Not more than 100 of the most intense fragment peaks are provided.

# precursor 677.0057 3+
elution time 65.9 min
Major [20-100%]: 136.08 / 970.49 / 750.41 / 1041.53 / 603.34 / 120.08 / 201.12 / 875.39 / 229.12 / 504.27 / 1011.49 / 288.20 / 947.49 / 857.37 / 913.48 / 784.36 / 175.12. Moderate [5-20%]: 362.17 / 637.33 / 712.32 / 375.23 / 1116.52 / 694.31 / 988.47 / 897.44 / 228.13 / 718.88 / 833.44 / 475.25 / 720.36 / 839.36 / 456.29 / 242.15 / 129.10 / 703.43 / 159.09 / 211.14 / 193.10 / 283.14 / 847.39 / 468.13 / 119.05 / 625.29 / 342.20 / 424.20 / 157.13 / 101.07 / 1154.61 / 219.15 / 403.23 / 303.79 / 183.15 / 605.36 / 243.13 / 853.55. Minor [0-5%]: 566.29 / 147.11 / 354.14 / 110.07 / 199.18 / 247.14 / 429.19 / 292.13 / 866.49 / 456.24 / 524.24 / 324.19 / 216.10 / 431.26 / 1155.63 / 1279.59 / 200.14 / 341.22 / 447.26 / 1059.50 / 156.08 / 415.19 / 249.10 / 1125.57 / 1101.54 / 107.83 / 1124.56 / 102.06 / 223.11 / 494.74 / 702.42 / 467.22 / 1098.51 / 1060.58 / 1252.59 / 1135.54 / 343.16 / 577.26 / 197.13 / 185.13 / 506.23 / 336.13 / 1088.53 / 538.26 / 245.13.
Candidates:
#1 EHSIGTSYLAGYFVESLR [0.99]
Mods: none
Elemental formula: C92H137N23O29
Theoretical neutral mass: 2027.9953 Da
Explained intensity: 66%
Backbone bonds with an ion: 15 of 17
Observed mass: 2027.995 Da
Order not shown by the fragments: E1-S3
What each peak is: y_1 at 175.12, y_2 at 288.20, y_3 at 375.23, y_4 at 504.27, y_5 at 603.34, y_6 at 750.41, y_7 at 913.48, y_8 at 970.49, y_9 at 1041.53, y_10 at 1154.61, b_3 at 354.14, b_4 at 467.22, b_5 at 524.24, b_6 at 625.29, b_7 at 712.32, b_8 at 875.39, b_9 at 988.47, b_9++ at 494.74, b_10 at 1059.50, b_11 at 1116.52, b_12 at 1279.59, b_2-H2O at 249.10, b_3-H2O at 336.13, b_5-H2O at 506.23, b_7-H2O at 694.31, b_8-H2O at 857.37, b_8-H2O++ at 429.19, b_11-H2O at 1098.51, a_1 at 102.06, a_8 at 847.39, a_11 at 1088.53, internal-LA-CO at 157.13, internal-LA at 185.13, internal-SI at 201.12, internal-FV-CO at 219.15, internal-VE at 229.12, internal-LAG at 242.15, internal-FV at 247.14, internal-AGY at 292.13, imm H at 110.07, imm F at 120.08, imm Y at 136.08

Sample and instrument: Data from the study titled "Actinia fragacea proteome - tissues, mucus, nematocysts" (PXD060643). The sample comes from Actinia fragacea. Recorded for this sample: extract: SDT buffer protein extract, trypsin digest. Proteins were cut into peptides with trypsin. Instrument: Q Exactive HF; fragmentation: HCD.